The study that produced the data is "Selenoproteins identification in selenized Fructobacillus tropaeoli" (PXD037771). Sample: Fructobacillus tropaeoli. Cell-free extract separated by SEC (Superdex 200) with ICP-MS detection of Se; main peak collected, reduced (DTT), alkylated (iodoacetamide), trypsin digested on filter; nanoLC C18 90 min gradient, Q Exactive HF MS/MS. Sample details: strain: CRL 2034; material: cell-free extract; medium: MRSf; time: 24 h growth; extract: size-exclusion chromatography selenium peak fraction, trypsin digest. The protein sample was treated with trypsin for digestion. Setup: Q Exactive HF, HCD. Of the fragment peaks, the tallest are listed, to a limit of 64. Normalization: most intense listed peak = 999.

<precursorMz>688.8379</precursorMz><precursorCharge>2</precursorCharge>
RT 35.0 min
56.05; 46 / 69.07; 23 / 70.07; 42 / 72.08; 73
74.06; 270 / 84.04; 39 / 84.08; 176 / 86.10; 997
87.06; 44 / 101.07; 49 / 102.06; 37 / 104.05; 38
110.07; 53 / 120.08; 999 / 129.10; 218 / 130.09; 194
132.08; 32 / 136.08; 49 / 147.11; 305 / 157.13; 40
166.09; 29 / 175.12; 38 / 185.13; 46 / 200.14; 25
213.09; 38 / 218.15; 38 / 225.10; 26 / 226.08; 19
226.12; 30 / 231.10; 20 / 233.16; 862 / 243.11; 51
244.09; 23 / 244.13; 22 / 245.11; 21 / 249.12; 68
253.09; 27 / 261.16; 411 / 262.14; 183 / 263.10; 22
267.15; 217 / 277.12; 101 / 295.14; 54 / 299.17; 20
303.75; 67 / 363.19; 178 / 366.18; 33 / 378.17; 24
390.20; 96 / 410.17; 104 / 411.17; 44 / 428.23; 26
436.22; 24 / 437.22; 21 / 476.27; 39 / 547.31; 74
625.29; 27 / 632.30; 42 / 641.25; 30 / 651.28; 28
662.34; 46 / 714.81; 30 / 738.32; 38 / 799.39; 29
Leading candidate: LFETSHDAITDK (prob. 0.99)
Mods: none; Molecular formula: C60H93N15O22; Monoisotopic mass: 1375.6620 Da; Precursor mass error: -0.5 ppm; Matched intensity: 80%; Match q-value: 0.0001; Precursor neutral mass: 1375.661 Da; Residues whose order the peaks leave open: T4-S5
Peak labels:
74.06: Imm-T
84.04: Imm-E-H2O
84.08: Imm-K-NH3
86.10: Imm-L/I
102.06: Imm-E
110.07: Imm-H
120.08: Imm-F
129.10: y1-H2O
130.09: y1-NH3
147.11: y1
157.13: int(AI-CO)
185.13: int(AI)
213.09: int(ET-H2O)
225.10: int(SH)
231.10: int(ET)
233.16: a2
244.13: y2-H2O
245.11: y2-NH3
249.12: int(FE-CO)
253.09: int(HD)
261.16: b2
262.14: y2
277.12: int(FE)
363.19: y3
378.17: int(FET)
390.20: b3
437.22: int(HDAI)
476.27: y4
547.31: y5
632.30: y11++
662.34: y6
799.39: y7